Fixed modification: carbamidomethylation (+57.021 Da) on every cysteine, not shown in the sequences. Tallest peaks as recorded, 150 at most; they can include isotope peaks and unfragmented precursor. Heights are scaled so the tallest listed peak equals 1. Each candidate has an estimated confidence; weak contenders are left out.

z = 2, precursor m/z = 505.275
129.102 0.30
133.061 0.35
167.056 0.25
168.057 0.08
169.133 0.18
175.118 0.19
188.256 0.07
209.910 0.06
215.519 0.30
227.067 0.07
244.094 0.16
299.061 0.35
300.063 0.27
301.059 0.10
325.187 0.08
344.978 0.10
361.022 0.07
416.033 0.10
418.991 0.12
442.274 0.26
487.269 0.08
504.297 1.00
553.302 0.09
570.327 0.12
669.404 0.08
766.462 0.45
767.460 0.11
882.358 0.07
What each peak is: y_1 +R = 175.118; y_4 +PVA = 442.274; y_5 +Q = 570.327; y_6 +V = 669.404; y_7 +P = 766.462; b_2 +DQ = 244.094; y_5-17 = 553.302; b_2-17 = 227.067; QPV internal = 325.187; y_7 M+1 = 767.460
Possible identities:
  DQPVQPVAR | 99%
Modified residues: none
Share of listed intensity explained: 30%
Backbone bonds with an ion: 5 of 8
Taxon: Mycobacterium tuberculosis
Neutral mass: 1008.535 Da
Residues whose order the peaks leave open: D1-Q2, P6-A8

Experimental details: Sampled organism(s): Mycobacterium tuberculosis. The sample: material: cells; medium: Middlebrook 7H9 with OADC; extract: whole-cell lysate, in-gel trypsin digest. Digestion enzyme: trypsin. The peptides were measured on Q Exactive.